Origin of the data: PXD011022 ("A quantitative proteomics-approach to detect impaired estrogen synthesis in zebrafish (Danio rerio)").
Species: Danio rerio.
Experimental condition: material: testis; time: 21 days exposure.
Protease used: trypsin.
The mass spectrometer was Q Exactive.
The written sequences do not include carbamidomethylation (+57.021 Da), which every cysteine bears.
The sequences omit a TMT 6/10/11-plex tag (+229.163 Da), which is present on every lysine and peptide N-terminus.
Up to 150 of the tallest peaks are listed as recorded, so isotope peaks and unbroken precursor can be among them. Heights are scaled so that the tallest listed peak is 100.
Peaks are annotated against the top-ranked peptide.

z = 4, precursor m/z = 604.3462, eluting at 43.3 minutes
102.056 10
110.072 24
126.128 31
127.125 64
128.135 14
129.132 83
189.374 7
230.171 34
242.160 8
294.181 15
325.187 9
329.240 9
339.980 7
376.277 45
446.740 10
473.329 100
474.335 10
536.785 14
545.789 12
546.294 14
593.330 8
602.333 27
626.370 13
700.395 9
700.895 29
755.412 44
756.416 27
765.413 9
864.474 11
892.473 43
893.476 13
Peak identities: 376.277 [y(1)], 473.329 [y(2)], 329.240 [b(1)], 626.370 [b(4)], 755.412 [b(5)], 892.473 [b(6)], 446.740 [b(6)(2+)], 545.789 [b(8)(2+)], 602.333 [b(9)(2+)], 536.785 [b(8)-18(2+)], 593.330 [b(9)-18(2+)], 700.395 [b(11)-18(2+)], 864.474 [a(6)], 325.187 [internal-PLN], 102.056 [imm. E], 110.072 [imm. H], 230.171 [tag ion], 126.128 [reporter ion], 127.125 [reporter ion], 128.135 [reporter ion], 129.132 [reporter ion], 474.335 [y(2) iso1], 546.294 [b(8)(2+) iso1], 756.416 [b(5) iso1], 893.476 [b(6) iso1]
Peptide: VAPEEHPTLLTEAPLNPK
Certainty: 0.90
Mass error: -2.7 ppm
Intensity explained: 90%
Precursor neutral mass: 2413.356 Da
Residues the ladder does not order: A2-E4, P7-T8, L10-N16